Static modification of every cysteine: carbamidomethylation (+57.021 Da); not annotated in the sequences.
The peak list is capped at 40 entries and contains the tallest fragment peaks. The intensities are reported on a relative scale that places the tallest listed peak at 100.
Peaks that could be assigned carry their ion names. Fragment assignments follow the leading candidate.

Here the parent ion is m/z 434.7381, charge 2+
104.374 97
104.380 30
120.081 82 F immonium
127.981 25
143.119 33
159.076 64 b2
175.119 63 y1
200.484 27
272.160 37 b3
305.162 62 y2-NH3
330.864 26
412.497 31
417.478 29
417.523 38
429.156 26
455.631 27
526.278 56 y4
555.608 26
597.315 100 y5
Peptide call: TGLAGFFR, very strong
Molecular formula: C41H61N11O10; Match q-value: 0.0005; Taxon: Bordetella bronchiseptica; Neutral mass: 867.462 Da

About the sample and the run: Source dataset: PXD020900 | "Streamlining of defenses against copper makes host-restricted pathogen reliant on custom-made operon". Organism: Bordetella bronchiseptica. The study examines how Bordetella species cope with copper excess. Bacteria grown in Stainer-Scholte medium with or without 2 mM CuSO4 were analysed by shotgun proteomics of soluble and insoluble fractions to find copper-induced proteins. Peptides were generated by digestion with trypsin. Acquired on Q Exactive.